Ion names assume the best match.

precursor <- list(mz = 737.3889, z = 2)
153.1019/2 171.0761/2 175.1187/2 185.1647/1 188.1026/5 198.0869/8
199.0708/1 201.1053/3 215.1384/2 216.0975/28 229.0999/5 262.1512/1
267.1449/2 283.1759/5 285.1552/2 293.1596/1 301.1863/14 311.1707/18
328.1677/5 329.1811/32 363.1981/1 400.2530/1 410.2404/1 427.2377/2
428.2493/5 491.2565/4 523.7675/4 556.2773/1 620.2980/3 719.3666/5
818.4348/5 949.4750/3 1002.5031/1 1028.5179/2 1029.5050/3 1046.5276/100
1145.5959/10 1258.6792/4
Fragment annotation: y_1 +R 175.1187; y_2 +S 262.1512; y_3 +T 363.1981; y_4 +Q 491.2565; y_5 +E 620.2980; y_6 +V 719.3666; y_7 +V 818.4348; y_8 +M 949.4750; y_9 +P 1046.5276; y_9++ 523.7675; y_10 +V 1145.5959; y_11 +L 1258.6792; b_2 +NT 216.0975; b_3 +L 329.1811; b_4 +V 428.2493; y_9-H2O 1028.5179; y_9-NH3 1029.5050; b_2-H2O 198.0869; b_2-NH3 199.0708; b_3-H2O 311.1707; b_4-H2O 410.2404; a_2 188.1026; a_3 301.1863; a_4 400.2530; internal PM-CO 201.1053; internal TL 215.1384; internal PM 229.0999; internal VPM 328.1677; internal VPMV 427.2377; internal PMVVE 556.2773
ID: NTLVPMVVEQTSR (0.99)
Molecular formula: C62H108N18O21S
Monoisotopic mass: 1472.7657 Da
Explained intensity: 94%
Bonds covered: 11 of 12
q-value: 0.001
Source protein: ATP-dependent Clp protease proteolytic subunit (clpP, Q5LUQ0)
Protein positions: 10-22
Neutral mass: 1472.763 Da
Peptide ends: one end was not made by the enzyme

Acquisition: Species in the dataset: Alteromonas macleodii and Ruegeria pomeroyi DSS-3. Sample details: strain: DSS-3; material: cells; medium: acetate. Protease used: trypsin. The experiment used Orbitrap Fusion as its mass spectrometer.